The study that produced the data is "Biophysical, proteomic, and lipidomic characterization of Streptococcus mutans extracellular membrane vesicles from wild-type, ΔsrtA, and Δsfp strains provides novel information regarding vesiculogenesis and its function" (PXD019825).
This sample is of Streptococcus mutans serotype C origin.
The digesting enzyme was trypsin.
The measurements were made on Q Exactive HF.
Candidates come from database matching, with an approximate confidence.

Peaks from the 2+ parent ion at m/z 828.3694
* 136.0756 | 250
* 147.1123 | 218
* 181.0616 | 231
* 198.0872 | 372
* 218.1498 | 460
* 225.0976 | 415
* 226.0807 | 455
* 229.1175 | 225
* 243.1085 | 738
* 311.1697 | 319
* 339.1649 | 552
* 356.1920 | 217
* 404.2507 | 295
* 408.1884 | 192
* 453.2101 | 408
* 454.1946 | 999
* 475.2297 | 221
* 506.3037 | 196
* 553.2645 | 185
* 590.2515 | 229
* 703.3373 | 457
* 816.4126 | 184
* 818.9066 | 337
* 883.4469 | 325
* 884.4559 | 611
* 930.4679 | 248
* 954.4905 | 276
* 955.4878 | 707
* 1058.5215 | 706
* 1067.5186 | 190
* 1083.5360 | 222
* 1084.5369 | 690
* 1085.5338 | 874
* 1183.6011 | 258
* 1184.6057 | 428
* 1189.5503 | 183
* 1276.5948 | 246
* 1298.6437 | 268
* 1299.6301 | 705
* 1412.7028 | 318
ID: YSESMGANILDENGR, very strong
PTMs: none | Precursor error: -0.9 ppm | Intensity explained: 18% | From protein: Proline--tRNA ligase (proS, Q8DSJ9) | Neutral mass: 1654.724 Da | Stretches of unproven order: Y1-E3, G6-A7, E12-R15
Peak identities:
1058.52 y10
703.34 y6
136.08 Y immonium
930.47 y8
1276.59 y12
590.25 y5
475.23 y4
816.41 y7
1189.55 y11
Another precursor seems to contribute: QNLDVEAGSSFTSVAK, charge 2, m/z 826.91; its peaks: y1 147.11, y2 218.15, b2 243.11, b3 356.19, y4 404.25, y9 883.45, y10 954.49, y11 1083.54